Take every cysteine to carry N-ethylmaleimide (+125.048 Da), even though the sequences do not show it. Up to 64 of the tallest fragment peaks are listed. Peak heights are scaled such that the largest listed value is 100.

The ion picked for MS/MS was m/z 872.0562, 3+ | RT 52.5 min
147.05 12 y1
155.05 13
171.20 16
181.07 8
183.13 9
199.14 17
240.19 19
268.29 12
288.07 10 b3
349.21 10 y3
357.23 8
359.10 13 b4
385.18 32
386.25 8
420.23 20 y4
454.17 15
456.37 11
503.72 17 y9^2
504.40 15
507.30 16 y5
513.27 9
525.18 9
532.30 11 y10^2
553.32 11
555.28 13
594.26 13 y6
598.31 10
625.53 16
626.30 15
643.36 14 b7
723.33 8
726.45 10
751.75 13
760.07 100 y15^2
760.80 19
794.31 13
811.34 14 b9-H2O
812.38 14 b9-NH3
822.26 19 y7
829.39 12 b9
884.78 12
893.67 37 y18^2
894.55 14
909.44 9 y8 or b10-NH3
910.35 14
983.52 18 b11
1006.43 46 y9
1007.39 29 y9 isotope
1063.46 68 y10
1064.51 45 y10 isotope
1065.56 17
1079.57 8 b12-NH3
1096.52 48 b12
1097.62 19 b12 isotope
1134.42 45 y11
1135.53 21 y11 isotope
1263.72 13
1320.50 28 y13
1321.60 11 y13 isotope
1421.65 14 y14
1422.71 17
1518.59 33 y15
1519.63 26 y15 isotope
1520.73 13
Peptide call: GTEAGQVGEPGIPTGEAGPSCSSASDK (near certain, 99%)
Chemical formula: C106H168N30O45S | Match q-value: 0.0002 | From protein: Protein phosphatase 1G (PPM1G, O15355) | Neutral mass: 2613.147 Da

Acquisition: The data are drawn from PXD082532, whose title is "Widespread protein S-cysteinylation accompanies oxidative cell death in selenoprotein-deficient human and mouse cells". Organisms in this study: Homo sapiens and Mus musculus. The sample: extract: in-gel tryptic digest. Enzyme: trypsin. Tandem mass spectra were obtained on Orbitrap Fusion Lumos by means of HCD fragmentation. The fragment scans are low resolution (about ±0.5 m/z).